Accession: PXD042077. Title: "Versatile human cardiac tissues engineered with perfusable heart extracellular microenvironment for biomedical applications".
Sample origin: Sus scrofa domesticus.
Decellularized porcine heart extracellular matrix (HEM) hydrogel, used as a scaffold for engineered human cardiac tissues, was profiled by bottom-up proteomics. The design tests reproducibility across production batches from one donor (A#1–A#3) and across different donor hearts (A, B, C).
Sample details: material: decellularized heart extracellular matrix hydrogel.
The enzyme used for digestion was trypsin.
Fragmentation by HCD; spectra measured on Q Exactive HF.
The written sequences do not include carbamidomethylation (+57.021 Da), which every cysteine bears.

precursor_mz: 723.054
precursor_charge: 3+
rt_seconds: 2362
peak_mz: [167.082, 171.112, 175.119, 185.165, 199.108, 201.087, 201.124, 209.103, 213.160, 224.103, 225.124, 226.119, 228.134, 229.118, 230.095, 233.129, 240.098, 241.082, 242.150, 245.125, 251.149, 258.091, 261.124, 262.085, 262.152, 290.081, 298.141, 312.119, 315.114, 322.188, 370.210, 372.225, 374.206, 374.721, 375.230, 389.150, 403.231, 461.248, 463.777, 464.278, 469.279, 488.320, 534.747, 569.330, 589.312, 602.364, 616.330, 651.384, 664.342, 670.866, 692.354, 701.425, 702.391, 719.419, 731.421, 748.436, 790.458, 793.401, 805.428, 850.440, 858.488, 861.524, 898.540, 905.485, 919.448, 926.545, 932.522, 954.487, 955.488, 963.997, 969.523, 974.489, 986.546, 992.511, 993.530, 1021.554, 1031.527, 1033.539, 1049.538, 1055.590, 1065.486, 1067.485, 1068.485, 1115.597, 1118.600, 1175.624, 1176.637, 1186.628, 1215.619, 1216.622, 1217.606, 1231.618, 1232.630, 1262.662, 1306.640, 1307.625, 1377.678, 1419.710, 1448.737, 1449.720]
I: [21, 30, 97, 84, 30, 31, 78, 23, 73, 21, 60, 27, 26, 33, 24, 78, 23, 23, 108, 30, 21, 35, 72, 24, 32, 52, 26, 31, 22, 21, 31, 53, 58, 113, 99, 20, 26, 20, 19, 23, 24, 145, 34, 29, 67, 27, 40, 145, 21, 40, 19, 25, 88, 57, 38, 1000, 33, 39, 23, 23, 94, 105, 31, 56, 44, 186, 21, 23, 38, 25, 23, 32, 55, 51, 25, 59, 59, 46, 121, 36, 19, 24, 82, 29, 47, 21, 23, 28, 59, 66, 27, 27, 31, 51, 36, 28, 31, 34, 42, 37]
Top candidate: LQQVLHADSGPCLPYLLSR (confidence 99%)
Elemental formula: C96H155N27O28S; Calculated mass: 2166.1256 Da; Intensity explained: 64%; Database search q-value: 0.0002; Order not fixed by the main ion series: L1-Q2
Peak annotations: {"y1": 175.119, "internal-VL-28": 185.165, "internal-LS": 201.124, "internal-HA": 209.103, "internal-VL": 213.160, "b2-17": 225.124, "internal-QV": 228.134, "internal-PC-28": 230.095, "internal-PY-28": 233.129, "b2": 242.150, "y2-17": 245.125, "internal-LH": 251.149, "internal-PC": 258.091, "internal-PY": 261.124, "y2": 262.152, "internal-GPC": 315.114, "internal-LHA": 322.188, "b3": 370.210, "internal-LPY": 374.206, "y6^2": 374.721, "y3": 375.230, "b4": 469.279, "y4": 488.320, "y5": 651.384, "b6-17": 702.391, "b6": 719.419, "y6-17": 731.421, "y6": 748.436, "b7": 790.458, "y14^2": 793.401, "y7": 861.524, "b8": 905.485, "y17-18^2": 954.487, "b9": 992.511, "y8": 1021.554, "b10-18": 1031.527, "b10": 1049.538, "y9": 1118.600, "y10": 1175.624, "y10 isotope": 1176.637, "y11": 1262.662, "b12": 1306.640, "y12": 1377.678, "b13": 1419.710, "y13": 1448.737}